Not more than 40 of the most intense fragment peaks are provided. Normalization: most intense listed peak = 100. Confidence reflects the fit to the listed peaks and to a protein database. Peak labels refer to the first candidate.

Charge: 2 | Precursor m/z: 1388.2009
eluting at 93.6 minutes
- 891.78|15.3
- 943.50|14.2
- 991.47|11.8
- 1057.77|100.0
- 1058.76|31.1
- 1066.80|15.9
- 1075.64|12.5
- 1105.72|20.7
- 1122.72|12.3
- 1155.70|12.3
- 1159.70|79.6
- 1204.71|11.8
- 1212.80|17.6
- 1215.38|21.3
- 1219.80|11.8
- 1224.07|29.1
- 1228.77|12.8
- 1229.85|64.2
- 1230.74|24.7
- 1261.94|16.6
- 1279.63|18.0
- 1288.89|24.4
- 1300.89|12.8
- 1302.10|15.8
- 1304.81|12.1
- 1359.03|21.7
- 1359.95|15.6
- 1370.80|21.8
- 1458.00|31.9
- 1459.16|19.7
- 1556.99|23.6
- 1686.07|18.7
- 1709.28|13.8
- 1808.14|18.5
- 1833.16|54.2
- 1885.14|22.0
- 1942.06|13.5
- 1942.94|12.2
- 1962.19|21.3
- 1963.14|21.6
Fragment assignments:
y9	891.78
y10 +R(+10)	1057.77
y12 +GD	1229.85
y14 +VE	1458.00
y15 +V	1556.99
y16 +E	1686.07
y17 +F	1833.16
y18 +E	1962.19
y20^2+ +AV	1066.80
y23^2+ +EGQ	1224.07
b9	943.50
b11 +FE	1219.80
b17	1885.14
b18 +G	1942.06
b24^2+	1261.94
y12-NH3	1212.80
b12-H2O	1300.89
y10 M+1	1058.76
y12 M+1	1230.74
y14 M+1	1459.16
b18 M+1	1942.94
y18 M+1	1963.14
Top hit: SLEEGQAVEFEVVEGDR(+10)GPQAANVVK(+8)
Chance of being right: 0.99
Could also be: none
Monoisotopic mass: 2774.3842 Da | Precursor error: +1.1 ppm | Cleavages seen: 12 of 25 | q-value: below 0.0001 | Protein: Cold shock protein CspA (cspA, Q7A2R8) | Location: 40-65 | Taxon: Staphylococcus aureus | Neutral mass: 2774.387 Da | Order not shown by the fragments: S1-E3, E4-Q6, A7-V8, V13-E14, G15-D16, P19-V24, V25-K26

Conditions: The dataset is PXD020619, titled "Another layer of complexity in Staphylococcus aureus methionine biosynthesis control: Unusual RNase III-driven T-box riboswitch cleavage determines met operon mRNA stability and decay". The sample originates from Staphylococcus aureus subsp. aureus str. Newman. Glass-bead lysis, TCEP reduction, iodoacetamide alkylation, tryptic in-solution digest, C18 ZipTip desalting; nanoLC (20 cm C18, 180 min acetonitrile gradient) on Orbitrap Elite/Velos Pro, full scan at 60,000 resolution, top-20 CID MS/MS in ion trap. Protease: trypsin. The data were collected using CID fragmentation. Low-resolution MS/MS; allow 0.5 m/z on fragment masses.